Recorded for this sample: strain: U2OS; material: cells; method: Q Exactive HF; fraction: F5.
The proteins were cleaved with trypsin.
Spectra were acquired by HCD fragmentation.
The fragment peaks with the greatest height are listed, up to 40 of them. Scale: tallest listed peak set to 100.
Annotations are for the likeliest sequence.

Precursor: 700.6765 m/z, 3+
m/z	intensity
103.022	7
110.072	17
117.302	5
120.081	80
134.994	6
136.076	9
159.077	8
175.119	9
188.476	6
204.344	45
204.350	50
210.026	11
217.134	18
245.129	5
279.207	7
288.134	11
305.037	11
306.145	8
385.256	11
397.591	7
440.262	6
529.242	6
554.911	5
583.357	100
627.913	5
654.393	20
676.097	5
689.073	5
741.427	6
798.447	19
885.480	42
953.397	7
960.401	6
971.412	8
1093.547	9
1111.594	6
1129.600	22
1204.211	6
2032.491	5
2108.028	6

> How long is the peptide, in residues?
The peptide has 21 residues.

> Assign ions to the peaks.
120.08 is imm. F | 159.08 is b2 | 175.12 is y1 | 217.13 is PF-CO internal | 245.13 is PF internal | 288.13 is b3-H2O | 306.15 is b3 | 385.26 is y3 | 583.36 is y5 | 654.39 is y6 | 741.43 is y7 | 798.45 is y8 | 885.48 is y9 | 953.40 is b10-H2O | 971.41 is b10 | 1111.59 is y11-H2O | 1129.60 is y11

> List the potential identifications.
ASFFSSSEGAPFSGSAPTPLR
Match confidence: confident, 99%

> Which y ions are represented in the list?
y1, y3, y5, y6, y7, y8, y9 and y11.

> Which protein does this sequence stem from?
Transcription factor Gibbin (AHDC1, Q5TGY3), residues 1035 to 1055.

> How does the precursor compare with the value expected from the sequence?
We calculate m/z 700.6726, so the error is +5.6 ppm.

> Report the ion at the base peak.
The signal at m/z 583.357 is annotated y5: the last 5 residues (PTPLR), charge 1+.